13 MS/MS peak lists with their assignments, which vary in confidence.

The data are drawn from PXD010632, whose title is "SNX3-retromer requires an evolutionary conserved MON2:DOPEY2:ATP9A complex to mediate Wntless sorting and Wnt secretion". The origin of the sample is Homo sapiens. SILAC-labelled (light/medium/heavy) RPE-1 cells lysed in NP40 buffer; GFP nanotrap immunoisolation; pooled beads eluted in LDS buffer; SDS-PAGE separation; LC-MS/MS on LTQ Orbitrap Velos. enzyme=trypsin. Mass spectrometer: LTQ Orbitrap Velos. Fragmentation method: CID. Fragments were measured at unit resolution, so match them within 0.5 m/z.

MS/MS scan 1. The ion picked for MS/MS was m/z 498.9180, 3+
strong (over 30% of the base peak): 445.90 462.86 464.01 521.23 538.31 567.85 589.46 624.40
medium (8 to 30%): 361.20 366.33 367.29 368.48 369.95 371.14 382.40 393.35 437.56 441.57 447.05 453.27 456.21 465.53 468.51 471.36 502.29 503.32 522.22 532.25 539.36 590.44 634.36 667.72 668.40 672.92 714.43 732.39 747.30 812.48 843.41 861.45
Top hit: C[+57.0215]SLLEEELGATHK[+8.0142]
Conf.: secure, 99%
Annotation: 521.23 y5 | 624.40 y11 2+ | 567.85 y10 2+ | 464.01 y4 | 445.90 y12 3+ | 634.36 y6 | 382.40 y7 2+ | 861.45 b7 | 667.72 y12 2+ | 361.20 b3 | 522.22 y5 isotope | 732.39 b6 | 393.35 y3 | 456.21 b4-H2O

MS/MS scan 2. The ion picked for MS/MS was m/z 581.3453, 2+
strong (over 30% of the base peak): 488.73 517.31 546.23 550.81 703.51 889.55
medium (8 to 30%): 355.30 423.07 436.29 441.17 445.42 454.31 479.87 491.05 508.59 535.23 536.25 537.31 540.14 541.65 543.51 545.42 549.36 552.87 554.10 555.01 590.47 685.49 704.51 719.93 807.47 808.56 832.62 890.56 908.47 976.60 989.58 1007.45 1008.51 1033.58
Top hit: GAGSGELK[+8.0142]VTVK[+8.0142]
Conf.: secure, 99%
Annotation: 517.31 y10 2+ | 703.51 y6 | 889.55 y8 | 488.73 y9 2+ | 454.31 y4 | 807.47 b9 | 445.42 y8 2+ | 355.30 y3 | 1007.45 b11 | 890.56 y8 isotope | 436.29 y4-H2O or y8-H2O 2+ | 552.87 y11 2+ | 908.47 b10 | 590.47 y5 | 989.58 b11-H2O | 832.62 y7 | 1033.58 y10 | 441.17 b6-H2O | 808.56 b9 isotope | 704.51 y6 isotope | 976.60 y9 | 685.49 y6-H2O

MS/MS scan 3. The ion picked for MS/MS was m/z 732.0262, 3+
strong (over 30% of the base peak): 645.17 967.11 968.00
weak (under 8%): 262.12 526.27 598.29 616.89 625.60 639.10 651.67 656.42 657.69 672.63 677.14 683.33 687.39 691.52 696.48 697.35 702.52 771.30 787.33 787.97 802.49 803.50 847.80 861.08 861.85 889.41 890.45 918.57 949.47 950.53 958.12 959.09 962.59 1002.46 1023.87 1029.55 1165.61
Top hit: FNPDFAEAHYLSYLNNLR[+10.0083]
Conf.: secure, 99%
Annotation: 967.11 y16 2+ | 645.17 y16 3+ | 861.08 y14 2+ | 526.27 y4 | 889.41 y7 | 918.57 y15 2+ | 787.33 y13 2+ | 1029.55 b9 | 262.12 b2 | 687.39 y11 2+ | 958.12 y16-H2O 2+ | 802.49 y6 | 1023.87 y17 2+ | 890.45 y7 isotope | 1165.61 y9

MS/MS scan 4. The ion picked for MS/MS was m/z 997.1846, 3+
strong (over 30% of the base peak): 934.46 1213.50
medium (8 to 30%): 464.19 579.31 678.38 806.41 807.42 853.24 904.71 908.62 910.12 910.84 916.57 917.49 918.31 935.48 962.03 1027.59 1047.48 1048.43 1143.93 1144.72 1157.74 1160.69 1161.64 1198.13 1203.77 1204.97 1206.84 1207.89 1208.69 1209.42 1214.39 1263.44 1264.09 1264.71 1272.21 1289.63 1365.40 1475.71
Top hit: FLE[+57.0215]QQNQVLQTKWELLQQVDTSTR
Conf.: favoured, 75%
Annotation: 934.46 y8 | 1047.48 y9 | 806.41 y7 | 1272.21 y21 2+ | 1365.40 y22 2+ | 464.19 y4 | 678.38 y6 | 935.48 y8 isotope | 1160.69 y10 | 579.31 y5 | 1161.64 y10 isotope | 1048.43 y9 isotope | 853.24 y14 2+ | 1475.71 y12 | 807.42 y7 isotope | 1157.74 b9 | 1027.59 b8-NH3 | 1289.63 y11

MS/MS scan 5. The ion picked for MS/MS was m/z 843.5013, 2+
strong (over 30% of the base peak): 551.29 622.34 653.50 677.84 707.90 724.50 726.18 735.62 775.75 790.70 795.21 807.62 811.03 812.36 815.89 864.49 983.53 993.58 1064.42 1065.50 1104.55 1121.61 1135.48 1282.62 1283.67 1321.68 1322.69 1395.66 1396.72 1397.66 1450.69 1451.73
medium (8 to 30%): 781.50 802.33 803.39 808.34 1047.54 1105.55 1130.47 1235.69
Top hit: K[+8.0142]VESLQEEIAFLK[+8.0142]K[+8.0142]
Conf.: secure, 99%
Annotation: 1282.62 b11 | 1121.61 y9 | 1450.69 y12 | 1135.48 b10 | 993.58 y8 | 1395.66 b12 | 1396.72 b12 isotope | 1451.73 y12 isotope | 1321.68 y11 | 1283.67 b11 isotope | 622.34 y5 | 551.29 y4 | 1322.69 y11 isotope | 864.49 y7 | 1064.42 b9 | 1047.54 b9-NH3

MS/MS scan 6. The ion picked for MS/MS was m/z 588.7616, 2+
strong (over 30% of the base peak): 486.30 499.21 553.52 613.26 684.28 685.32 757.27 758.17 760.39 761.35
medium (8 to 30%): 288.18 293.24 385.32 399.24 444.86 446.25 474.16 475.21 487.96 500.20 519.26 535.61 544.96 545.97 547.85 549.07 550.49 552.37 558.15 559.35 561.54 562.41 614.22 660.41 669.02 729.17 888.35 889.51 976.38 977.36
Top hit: DGDEFNNSIR[+10.0083]
Conf.: secure, 99%
Annotation: 613.26 y5 | 760.39 y6 | 499.21 y4 | 761.35 y6 isotope | 385.32 y3 | 288.18 b3 | 614.22 y5 isotope | 889.51 y7 | 500.20 y4 isotope | 399.24 b4-H2O

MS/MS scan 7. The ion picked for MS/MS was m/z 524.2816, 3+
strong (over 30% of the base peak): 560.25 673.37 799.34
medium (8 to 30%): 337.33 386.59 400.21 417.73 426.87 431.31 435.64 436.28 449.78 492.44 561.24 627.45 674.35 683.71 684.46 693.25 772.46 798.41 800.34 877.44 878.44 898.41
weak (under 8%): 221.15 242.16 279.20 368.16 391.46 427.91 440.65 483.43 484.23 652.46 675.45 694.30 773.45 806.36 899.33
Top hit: GM[+15.9949]LR[+10.0083]EDAVLEYLK[+8.0142]
Conf.: secure, 99%
Annotation: 673.37 y5 | 560.25 y4 | 799.34 b7 | 683.71 y11 2+ | 674.35 y5 isotope | 449.78 b8 2+ | 431.31 y3 | 898.41 b8 | 772.46 y6 | 337.33 y5 2+ | 627.45 y10 2+ | 386.59 y6 2+ | 561.24 y4 isotope | 800.34 b7 isotope | 400.21 b7 2+ | 440.65 b8-H2O 2+ | 484.23 b4 | 773.45 y6 isotope | 899.33 b8 isotope | 652.46 b11 2+

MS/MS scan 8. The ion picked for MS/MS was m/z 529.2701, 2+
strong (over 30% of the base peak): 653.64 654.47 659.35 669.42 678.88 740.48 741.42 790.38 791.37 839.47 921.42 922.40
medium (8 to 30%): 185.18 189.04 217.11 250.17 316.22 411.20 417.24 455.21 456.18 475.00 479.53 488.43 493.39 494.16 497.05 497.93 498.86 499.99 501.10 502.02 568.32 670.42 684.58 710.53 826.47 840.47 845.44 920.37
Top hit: K[+8.0142]MMEIMTR[+10.0083]
Conf.: secure, 99%
Annotation: 790.38 y6 | 921.42 y7 | 922.40 y7 isotope | 659.35 y5 | 791.37 y6 isotope | 845.44 a7 | 417.24 y3 | 250.17 b2-H2O | 185.18 y1

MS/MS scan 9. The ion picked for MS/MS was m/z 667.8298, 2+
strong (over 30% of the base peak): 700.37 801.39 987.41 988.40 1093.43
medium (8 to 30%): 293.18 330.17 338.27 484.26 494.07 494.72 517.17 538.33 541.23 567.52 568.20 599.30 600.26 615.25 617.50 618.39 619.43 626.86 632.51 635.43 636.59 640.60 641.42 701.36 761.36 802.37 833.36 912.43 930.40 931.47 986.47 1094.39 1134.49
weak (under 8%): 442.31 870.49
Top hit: QLYETTDTTTR[+6.0201]
Conf.: secure, 99%
Annotation: 801.39 y7 | 1093.43 y9 | 700.37 y6 | 599.30 y5 | 484.26 y4 | 930.40 y8 | 635.43 b5 | 1094.39 y9 isotope | 833.36 b7-H2O | 701.36 y6 isotope | 802.37 y7 isotope | 931.47 y8 isotope | 912.43 y8-H2O | 636.59 b5 isotope | 517.17 b4-NH3 | 600.26 y5 isotope

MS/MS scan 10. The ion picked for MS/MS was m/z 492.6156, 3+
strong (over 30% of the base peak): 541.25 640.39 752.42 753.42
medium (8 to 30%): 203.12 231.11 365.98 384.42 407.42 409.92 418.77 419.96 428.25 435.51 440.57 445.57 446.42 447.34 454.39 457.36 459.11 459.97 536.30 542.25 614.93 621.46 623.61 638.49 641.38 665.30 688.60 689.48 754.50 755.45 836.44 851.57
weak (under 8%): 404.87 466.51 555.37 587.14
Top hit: LK[+8.0142]ELESQVSGLEK[+8.0142]
Conf.: favoured, 80%
Annotation: 541.25 y5 | 640.39 y6 | 454.39 y4 | 641.38 y6 isotope | 542.25 y5 isotope | 836.44 b7 | 428.25 y8 2+ | 418.77 b7 2+ | 409.92 b7-H2O 2+ | 621.46 b5

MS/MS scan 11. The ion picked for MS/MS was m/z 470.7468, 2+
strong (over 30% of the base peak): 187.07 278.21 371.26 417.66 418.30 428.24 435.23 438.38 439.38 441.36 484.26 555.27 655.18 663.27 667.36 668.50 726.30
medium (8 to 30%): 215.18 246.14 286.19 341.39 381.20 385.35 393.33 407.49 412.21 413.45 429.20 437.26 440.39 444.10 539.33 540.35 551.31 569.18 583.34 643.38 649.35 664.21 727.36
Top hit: TLADFDPR[+6.0201]
Conf.: secure, 99%
Annotation: 726.30 y6 | 663.27 b6 | 278.21 y2 | 187.07 a2 | 655.18 y5 | 215.18 b2 | 664.21 b6 isotope | 727.36 y6 isotope | 393.33 y3 | 286.19 b3

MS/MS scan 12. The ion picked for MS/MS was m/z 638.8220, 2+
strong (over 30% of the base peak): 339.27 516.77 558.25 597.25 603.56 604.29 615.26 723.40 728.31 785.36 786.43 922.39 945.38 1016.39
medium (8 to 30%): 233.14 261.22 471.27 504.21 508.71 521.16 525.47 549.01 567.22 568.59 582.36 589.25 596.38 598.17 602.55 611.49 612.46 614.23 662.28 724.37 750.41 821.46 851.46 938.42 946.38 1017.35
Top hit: LFAC[+57.0215]GIGSTANR[+10.0083]
Conf.: secure, 99%
Annotation: 785.36 y8 | 615.26 y6 | 1016.39 y10 | 945.38 y9 | 558.25 y5 | 728.31 y7 | 786.43 y8 isotope | 471.27 y4 | 508.71 y10 2+ | 233.14 a2 | 662.28 b6 | 261.22 b2 | 521.16 a5 | 1017.35 y10 isotope | 946.38 y9 isotope | 582.36 y11 2+

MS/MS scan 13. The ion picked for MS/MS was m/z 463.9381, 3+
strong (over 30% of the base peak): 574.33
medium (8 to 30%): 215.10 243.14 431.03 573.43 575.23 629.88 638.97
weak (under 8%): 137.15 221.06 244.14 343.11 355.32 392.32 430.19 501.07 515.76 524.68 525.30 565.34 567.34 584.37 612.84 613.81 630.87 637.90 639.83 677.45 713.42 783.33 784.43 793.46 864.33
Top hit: IEVEK[+8.0142]PFAIAK[+8.0142]E
Conf.: favoured, 80%
Annotation: 574.33 y10 2+ | 638.97 y11 2+ | 629.88 y11-H2O 2+ | 215.10 a2 | 243.14 b2 | 524.68 y9 2+ | 783.33 y7 | 515.76 y9-H2O 2+ | 612.84 b11-H2O 2+ | 784.43 y7 isotope | 565.34 y10-H2O 2+ | 355.32 y3